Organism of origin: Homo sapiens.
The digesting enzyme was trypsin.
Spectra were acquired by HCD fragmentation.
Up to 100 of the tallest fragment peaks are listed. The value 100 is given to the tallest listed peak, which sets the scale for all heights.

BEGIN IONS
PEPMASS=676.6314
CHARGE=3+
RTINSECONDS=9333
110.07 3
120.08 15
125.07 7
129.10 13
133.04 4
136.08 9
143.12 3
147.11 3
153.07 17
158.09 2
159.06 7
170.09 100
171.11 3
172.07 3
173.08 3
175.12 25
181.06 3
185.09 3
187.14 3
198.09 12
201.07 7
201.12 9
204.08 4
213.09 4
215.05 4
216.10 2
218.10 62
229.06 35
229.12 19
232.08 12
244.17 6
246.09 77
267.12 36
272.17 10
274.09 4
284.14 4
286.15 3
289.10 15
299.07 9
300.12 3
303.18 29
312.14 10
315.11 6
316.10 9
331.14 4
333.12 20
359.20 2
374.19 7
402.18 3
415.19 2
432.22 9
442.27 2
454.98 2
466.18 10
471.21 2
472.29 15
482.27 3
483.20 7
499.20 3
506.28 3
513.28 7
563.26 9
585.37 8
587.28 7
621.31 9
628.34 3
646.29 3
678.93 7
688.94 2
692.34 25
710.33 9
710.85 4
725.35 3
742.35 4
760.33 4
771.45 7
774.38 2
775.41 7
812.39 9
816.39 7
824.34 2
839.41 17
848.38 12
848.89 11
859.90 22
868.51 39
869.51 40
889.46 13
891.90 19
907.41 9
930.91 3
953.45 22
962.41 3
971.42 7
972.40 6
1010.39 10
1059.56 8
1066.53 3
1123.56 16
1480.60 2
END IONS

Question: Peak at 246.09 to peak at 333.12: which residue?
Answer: With a residue mass of 87.03, serine (S) matches the gap of 87.03.

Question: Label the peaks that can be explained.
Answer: y1 +R at 175.12 | y2 +Q at 303.18 | y3 +E at 432.22 | y4 +M at 563.26 | y6 +NM(+15.99) at 824.34 | y7 +F at 971.42 | y11++ at 742.35 | y14++ +SPD at 891.90 | b2 +NM at 246.09 | b3 +S at 333.12 | y1-NH3 at 158.09 | y2-NH3 at 286.15 | y3-NH3 at 415.19 | y7-CH4SO at 907.41 | y14-CH4SO++ at 859.90 | b2-NH3 at 229.06 | b3-H2O at 315.11 | b3-NH3 at 316.10 | a2 at 218.10 | internal SPD at 300.12 | internal PDLR at 482.27 | internal DLRQ at 513.28 | internal PDLRQD at 725.35 | imm(F) at 120.08

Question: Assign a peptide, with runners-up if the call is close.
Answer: NMSPDLRQDFNM(+15.99)MEQR
Match confidence: 98%

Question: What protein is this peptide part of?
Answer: Gamma-adducin (ADD3, Q9UEY8), residues 40 to 55.

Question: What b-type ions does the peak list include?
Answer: b2 and b3.